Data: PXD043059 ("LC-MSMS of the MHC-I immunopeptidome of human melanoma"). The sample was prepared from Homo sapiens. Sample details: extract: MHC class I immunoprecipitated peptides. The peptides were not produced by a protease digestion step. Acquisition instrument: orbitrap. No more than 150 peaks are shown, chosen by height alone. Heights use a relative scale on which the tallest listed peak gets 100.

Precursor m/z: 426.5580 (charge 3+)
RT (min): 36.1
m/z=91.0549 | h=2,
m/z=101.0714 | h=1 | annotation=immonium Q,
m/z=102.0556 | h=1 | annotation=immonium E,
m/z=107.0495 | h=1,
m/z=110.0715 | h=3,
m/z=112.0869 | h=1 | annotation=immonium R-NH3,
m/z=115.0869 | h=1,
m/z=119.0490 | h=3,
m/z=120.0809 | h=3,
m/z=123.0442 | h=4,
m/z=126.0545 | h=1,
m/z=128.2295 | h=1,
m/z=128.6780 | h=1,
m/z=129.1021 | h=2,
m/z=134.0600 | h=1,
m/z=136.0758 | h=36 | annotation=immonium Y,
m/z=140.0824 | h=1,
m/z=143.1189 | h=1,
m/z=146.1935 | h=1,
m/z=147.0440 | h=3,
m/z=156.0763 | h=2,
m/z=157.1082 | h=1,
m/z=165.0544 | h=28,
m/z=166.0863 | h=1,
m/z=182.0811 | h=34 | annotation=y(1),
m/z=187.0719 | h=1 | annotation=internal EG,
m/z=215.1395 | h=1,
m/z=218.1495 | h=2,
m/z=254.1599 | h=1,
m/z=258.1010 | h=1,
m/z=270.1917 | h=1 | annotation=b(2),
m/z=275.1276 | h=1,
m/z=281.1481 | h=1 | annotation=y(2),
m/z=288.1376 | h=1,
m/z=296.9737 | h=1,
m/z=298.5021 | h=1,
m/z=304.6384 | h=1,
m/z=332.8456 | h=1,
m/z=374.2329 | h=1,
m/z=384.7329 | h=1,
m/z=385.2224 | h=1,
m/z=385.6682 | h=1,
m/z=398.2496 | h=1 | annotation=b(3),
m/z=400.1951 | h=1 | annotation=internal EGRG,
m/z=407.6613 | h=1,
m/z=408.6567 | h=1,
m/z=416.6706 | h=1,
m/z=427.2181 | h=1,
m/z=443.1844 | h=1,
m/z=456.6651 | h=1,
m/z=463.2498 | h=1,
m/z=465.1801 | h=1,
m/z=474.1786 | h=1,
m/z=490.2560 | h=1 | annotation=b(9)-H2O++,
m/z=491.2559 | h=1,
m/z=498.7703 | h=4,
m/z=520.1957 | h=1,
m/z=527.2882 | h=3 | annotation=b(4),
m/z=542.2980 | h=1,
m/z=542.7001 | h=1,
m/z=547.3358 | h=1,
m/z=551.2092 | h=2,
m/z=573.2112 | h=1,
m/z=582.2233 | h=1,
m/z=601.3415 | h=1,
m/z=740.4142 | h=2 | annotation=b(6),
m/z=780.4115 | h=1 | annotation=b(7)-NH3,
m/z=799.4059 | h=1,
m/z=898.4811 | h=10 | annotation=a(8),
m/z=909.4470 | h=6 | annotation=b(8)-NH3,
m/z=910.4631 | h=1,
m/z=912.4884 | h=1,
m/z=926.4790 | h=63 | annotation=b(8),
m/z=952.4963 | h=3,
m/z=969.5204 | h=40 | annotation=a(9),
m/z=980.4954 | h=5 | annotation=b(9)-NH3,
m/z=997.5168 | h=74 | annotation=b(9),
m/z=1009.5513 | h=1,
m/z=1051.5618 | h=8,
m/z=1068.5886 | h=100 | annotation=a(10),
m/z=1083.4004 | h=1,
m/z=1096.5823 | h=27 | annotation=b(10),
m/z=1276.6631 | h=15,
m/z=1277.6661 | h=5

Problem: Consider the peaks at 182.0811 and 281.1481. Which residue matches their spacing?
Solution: The difference is 99.0670, which corresponds to valine (V), residue mass 99.0684.

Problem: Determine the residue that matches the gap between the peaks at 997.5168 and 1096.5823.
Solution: gap=99.0655; residue=valine (V); residue mass=99.0684

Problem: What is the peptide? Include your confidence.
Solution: RLQEGRGEAVY, probability 99%

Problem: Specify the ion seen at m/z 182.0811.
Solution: The peak at m/z 182.0811 is assigned to y(1), which represents the last residue (Y), charge 1+.

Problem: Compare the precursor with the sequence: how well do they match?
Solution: The expected m/z is 426.5581, making the error -0.2 ppm.

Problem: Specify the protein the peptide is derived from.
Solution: GTP-binding protein 2 (GTPBP2, Q9BX10), residues 92 to 102.

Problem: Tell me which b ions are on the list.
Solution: b2, b3, b4, b6, b8, b9 and b10.